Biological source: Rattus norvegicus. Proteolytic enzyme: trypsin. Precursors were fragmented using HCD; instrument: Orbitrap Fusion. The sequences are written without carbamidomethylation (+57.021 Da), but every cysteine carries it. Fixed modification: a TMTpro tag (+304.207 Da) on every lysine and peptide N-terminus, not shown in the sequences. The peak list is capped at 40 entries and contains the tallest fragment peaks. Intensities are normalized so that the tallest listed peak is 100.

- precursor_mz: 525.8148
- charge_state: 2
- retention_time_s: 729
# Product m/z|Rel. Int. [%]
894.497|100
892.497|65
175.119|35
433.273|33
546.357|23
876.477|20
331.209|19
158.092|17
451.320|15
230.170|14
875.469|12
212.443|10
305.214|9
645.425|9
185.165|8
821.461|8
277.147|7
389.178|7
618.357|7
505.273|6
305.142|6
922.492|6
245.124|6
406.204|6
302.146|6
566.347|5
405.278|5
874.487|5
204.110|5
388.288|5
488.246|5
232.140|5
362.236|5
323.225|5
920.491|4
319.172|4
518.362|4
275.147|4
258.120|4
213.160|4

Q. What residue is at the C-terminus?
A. R, that is, arginine.

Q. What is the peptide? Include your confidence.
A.
1. QIVSGSR	very high, 99%

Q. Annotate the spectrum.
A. 158.092 y1-NH3+; 175.119 y1+; 245.124 y2-NH3+; 302.146 y3-NH3+; 305.214 tag ion; 319.172 y3+; 389.178 y4-NH3+; 405.278 a1+; 406.204 y4+; 433.273 b1+; 488.246 y5-NH3+; 505.273 y5+; 518.362 a2+; 546.357 b2+; 618.357 y6+; 645.425 b3+